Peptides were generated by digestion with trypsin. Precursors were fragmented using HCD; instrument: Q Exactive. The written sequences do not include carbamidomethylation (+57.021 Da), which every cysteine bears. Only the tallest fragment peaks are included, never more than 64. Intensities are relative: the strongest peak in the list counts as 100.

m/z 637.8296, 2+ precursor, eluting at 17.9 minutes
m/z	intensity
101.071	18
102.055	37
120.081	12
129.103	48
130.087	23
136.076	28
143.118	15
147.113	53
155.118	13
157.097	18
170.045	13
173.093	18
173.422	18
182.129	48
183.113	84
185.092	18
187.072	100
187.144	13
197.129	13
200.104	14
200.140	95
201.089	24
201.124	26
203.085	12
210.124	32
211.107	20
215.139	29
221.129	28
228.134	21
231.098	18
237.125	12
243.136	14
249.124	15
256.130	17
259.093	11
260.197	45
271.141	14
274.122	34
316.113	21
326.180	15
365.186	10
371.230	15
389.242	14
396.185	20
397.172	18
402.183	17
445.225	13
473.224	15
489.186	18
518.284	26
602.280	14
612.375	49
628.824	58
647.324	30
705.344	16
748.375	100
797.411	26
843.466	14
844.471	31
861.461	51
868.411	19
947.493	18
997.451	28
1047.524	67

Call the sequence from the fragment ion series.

Precursor record: m/z 637.8296 | charge 2+ | neutral mass 1273.645 Da.

Series: y; read from: C-terminus; start: water plus a proton (19.018):
y1 147.113: +128.095 = K
y2 260.197: +113.084 = L/I
y3 389.242: +129.045 = E
y4 518.284: +129.042 = E
y5 647.324: +129.040 = E
y6 748.375: +101.051 = T
y7 861.461: +113.086 = L/I
y ion 1047.524: +186.063 = a gap consistent with W, or A + D, or E + G
Delta mass, final y ion to intact peptide (MH+): 227.13 = a gap consistent with A + R, or L/I + N, or Q + V

That gives [gap 227.13][gap 186.063]LTEEELK; these steps do not settle the rest. Read L as L or I.

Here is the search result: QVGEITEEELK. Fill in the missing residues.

The gap of 227.13 is QV, calculated 227.127.
The gap of 186.063 is GE, calculated 186.064.
Calculated mass 1273.640 Da; observed 1273.645 Da.

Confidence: 0.99
Ions assigned: 748.375 (y6), 187.072 (int. GE), 200.140 (a2), 1047.524 (y9), 628.824 (precursor-H2O^2), 147.113 (y1), 861.461 (y7), 129.103 (y1-H2O), 260.197 (y2), 102.055 (Imm-E), 210.124 (b2-H2O), 647.324 (y5), 215.139 (int. IT), 997.451 (b9-H2O), 518.284 (y4), 130.087 (y1-NH3), 228.134 (b2), 396.185 (b4-H2O), 211.107 (b2-NH3), 868.411 (b8-H2O), 489.186 (int. TEEE), 397.172 (b4-NH3), 101.071 (a1), 157.097 (int. VG), 231.098 (int. TE), 371.230 (y3-H2O), 473.224 (int. EITE), 389.242 (y3), 243.136 (int. EI), 197.129 (int. IT-H2O), 187.144 (int. IT-CO), 259.093 (int. EE)